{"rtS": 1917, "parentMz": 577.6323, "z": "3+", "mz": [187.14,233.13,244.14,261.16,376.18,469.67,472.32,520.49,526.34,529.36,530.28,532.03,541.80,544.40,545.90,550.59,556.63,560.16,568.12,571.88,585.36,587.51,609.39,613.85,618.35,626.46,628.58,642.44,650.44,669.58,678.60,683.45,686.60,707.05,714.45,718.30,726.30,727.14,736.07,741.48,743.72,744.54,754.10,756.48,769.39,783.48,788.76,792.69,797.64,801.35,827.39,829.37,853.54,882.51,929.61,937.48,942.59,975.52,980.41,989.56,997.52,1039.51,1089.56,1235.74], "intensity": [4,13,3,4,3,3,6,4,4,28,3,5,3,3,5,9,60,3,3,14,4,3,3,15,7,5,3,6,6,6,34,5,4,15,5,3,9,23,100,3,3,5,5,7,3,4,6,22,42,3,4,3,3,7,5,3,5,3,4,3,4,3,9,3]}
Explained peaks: a2 (233.13), b2 (261.16), b3 (376.18), y4 (472.32), y5 (529.36), y5 isotope (530.28), precursor-H2O+++ (571.88), y11++ (585.36), y12++ (613.85), y6 (642.44), y13++ (678.60), b6 (718.30), y14-H2O++ (727.14), y14++ (736.07), y7 (756.48), y15++ (792.69), b8-NH3 (829.37), y9 (942.59), b9 (975.52), b10 (1089.56)
Candidates, best first:
* M(ox)LDEGRAGENIGALLR (99%)
PTMs: oxidation on M1
Calculated monoisotopic mass: 1729.8781 Da
Precursor mass error: -1.8 ppm
Bond coverage: 11 of 15
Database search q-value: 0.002

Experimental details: Sample details: run type: fraction series; organism: Candidatus Nanohaloarchaeum antarcticus with Halorubrum lacusprofundi (enrichment co-culture); material: cells (whole cell protein extract); extract: SDS-PAGE gel slice, in-gel trypsin digest; fraction: gel slice below 52 kDa. The peptides result from digestion with trypsin. MS instrument: Orbitrap Fusion Lumos. Fragment m/z values are accurate only to about 0.5.